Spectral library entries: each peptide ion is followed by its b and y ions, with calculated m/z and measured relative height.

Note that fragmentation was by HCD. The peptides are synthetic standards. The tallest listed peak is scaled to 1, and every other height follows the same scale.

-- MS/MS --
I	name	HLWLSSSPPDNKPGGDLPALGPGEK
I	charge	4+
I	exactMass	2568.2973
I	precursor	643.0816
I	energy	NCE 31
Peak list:
147.11 | 0.15 "y1"
251.15 | 0.43 "b2"
319.18 | 0.05 "b5^2+"
384.72 | 0.37 "y8^2+"
430.23 | 0.19 "y4"
437.23 | 0.20 "b3"
487.25 | 0.32 "b13^3+"
487.25 | 0.32 "y5"
550.31 | 0.26 "b4"
554.62 | 0.06 "y17^3+"
586.97 | 1.00 "y18^3+"
600.34 | 0.27 "y6"
637.35 | 0.16 "b5"
668.37 | 0.04 "y14^2+"
671.37 | 0.17 "y7"
724.38 | 0.10 "b6"
725.39 | 0.16 "y15^2+"
768.43 | 0.55 "y8"
782.90 | 0.11 "y16^2+"
811.41 | 0.23 "b7"
811.42 | 0.23 "y24^3+"
831.43 | 0.87 "y17^2+"
844.90 | 0.09 "b16^2+"
879.95 | 0.75 "y18^2+"
881.51 | 0.12 "y9"
923.47 | 0.04 "y19^2+"
1110.58 | 0.05 "y12"
1207.63 | 0.44 "y13"

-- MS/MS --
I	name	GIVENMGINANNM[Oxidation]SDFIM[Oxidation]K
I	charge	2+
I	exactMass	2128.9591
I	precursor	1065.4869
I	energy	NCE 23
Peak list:
147.11 | 0.13 "y1"
171.11 | 0.03 "b2"
270.18 | 0.08 "b3"
294.15 | 0.50 "y2"
399.22 | 0.13 "b4"
407.23 | 0.26 "y3"
513.27 | 0.15 "b5"
554.30 | 0.24 "y4"
644.31 | 0.43 "b6"
669.33 | 0.11 "y5"
701.33 | 0.12 "b7"
743.84 | 0.02 "y13^2+"
756.36 | 0.19 "y6"
809.36 | 0.10 "y14^2+"
814.41 | 0.43 "b8"
866.38 | 0.37 "y15^2+"
903.40 | 0.15 "y7"
928.46 | 0.20 "b9"
930.90 | 0.36 "y16^2+"
980.43 | 0.35 "y17^2+"
999.49 | 0.23 "b10"
1017.44 | 0.28 "y8"
1113.54 | 0.12 "b11"
1131.48 | 0.42 "y9"
1202.52 | 0.39 "y10"
1227.58 | 0.05 "b12"
1316.56 | 1.00 "y11"
1374.61 | 0.09 "b13"
1429.65 | 0.13 "y12"
1461.65 | 0.02 "b14"
1486.67 | 0.49 "y13"
1576.67 | 0.06 "b15"
1617.71 | 0.09 "y14"
1836.83 | 0.02 "b17"

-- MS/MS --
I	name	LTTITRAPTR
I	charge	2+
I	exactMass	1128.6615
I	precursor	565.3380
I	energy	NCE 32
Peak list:
175.12 | 1.00 "y1"
215.14 | 0.39 "b2"
300.68 | 0.04 "y5^2+"
316.19 | 0.08 "b3"
351.21 | 0.04 "y6^2+"
373.22 | 0.20 "y3"
407.75 | 0.07 "y7^2+"
444.26 | 0.33 "y4"
458.27 | 0.19 "y8^2+"
508.80 | 0.22 "y9^2+"
530.32 | 0.04 "b5"
600.36 | 0.03 "y5"
686.42 | 0.18 "b6"
701.41 | 0.08 "y6"
757.46 | 0.11 "b7"
814.49 | 0.04 "y7"
854.51 | 0.06 "b8"
915.54 | 0.06 "y8"
955.56 | 0.45 "b9"

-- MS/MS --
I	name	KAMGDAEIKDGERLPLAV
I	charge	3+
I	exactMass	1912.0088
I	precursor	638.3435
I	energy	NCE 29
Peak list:
118.09 | 0.74 "y1"
189.12 | 0.77 "y2"
200.14 | 0.24 "b2"
331.18 | 0.05 "b3"
399.26 | 0.23 "y4"
503.23 | 0.23 "b5"
530.26 | 0.25 "b10^2+"
549.32 | 0.32 "y10^2+"
574.27 | 0.14 "b6"
605.86 | 0.46 "y11^2+"
668.45 | 0.09 "y6"
701.34 | 0.12 "b13^2+"
703.31 | 0.61 "b7"
705.90 | 0.37 "y13^2+"
757.89 | 0.23 "b14^2+"
791.93 | 0.29 "y15^2+"
806.41 | 0.15 "b15^2+"
816.39 | 0.43 "b8"
854.51 | 0.47 "y8"
857.45 | 0.80 "y16^2+"
862.95 | 0.56 "b16^2+"
892.96 | 1.00 "y17^2+"
898.47 | 0.60 "b17^2+"
969.54 | 0.80 "y9"
1059.51 | 0.07 "b10"
1097.63 | 0.28 "y10"
1210.72 | 0.07 "y11"

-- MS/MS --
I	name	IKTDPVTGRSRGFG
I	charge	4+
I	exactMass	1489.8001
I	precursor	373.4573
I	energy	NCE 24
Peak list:
229.63 | 0.08 "b4^2+"
242.19 | 0.02 "b2"
278.16 | 0.05 "b5^2+"
343.23 | 0.01 "b3"
345.19 | 0.11 "y10^3+"
368.70 | 0.04 "y7^2+"
419.22 | 1.00 "y8^2+"
458.26 | 0.09 "b4"
459.91 | 0.11 "y13^3+"
468.75 | 0.18 "y9^2+"
517.28 | 0.36 "y10^2+"
555.31 | 0.08 "b5"
574.79 | 0.01 "y11^2+"
625.32 | 0.04 "y12^2+"

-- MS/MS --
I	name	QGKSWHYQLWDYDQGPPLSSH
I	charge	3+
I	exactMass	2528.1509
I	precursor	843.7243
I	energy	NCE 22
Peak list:
156.08 | 0.23 "y1"
243.11 | 0.15 "y2"
319.17 | 0.05 "y6^2+"
330.14 | 0.30 "y3"
508.24 | 0.22 "b8^2+"
540.28 | 0.17 "y5"
550.75 | 0.09 "y10^2+"
564.78 | 0.44 "b9^2+"
637.33 | 0.87 "y6"
657.82 | 0.41 "b10^2+"
694.35 | 1.00 "y7"
701.31 | 0.15 "y12^2+"
715.34 | 0.66 "b11^2+"
724.35 | 0.14 "b6"
757.85 | 0.07 "y13^2+"
796.87 | 0.36 "b12^2+"
822.41 | 0.43 "y8"
854.38 | 0.52 "b13^2+"
903.41 | 0.24 "y15^2+"
918.41 | 0.58 "b14^2+"
937.44 | 0.38 "y9"
946.92 | 0.73 "b15^2+"
1100.50 | 0.60 "y10"
1100.52 | 0.60 "b18^2+"
1108.50 | 0.07 "y18^2+"
1187.55 | 0.08 "b20^2+"
1215.53 | 0.40 "y11"
1401.61 | 0.24 "y12"

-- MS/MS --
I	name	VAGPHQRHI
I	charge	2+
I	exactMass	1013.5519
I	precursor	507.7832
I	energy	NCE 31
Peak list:
171.11 | 0.16 "b2"
228.13 | 0.07 "b3"
269.16 | 0.14 "y2"
345.69 | 0.26 "y5^2+"
394.22 | 0.38 "y6^2+"
422.73 | 1.00 "y7^2+"
425.26 | 0.11 "y3"
442.24 | 0.19 "b8^2+"
458.25 | 0.74 "y8^2+"
553.32 | 0.31 "y4"
690.38 | 0.19 "y5"
746.41 | 0.13 "b7"
787.43 | 0.14 "y6"
844.45 | 0.42 "y7"
915.49 | 0.14 "y8"

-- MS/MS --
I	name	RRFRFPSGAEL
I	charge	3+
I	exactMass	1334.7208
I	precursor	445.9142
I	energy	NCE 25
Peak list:
132.10 | 0.25 "y1"
157.11 | 0.01 "b2^2+"
261.14 | 0.01 "y2"
308.69 | 0.01 "b4^2+"
382.23 | 0.03 "b5^2+"
502.78 | 0.05 "b8^2+"
538.30 | 0.33 "b9^2+"
573.29 | 0.03 "y6"
602.82 | 1.00 "b10^2+"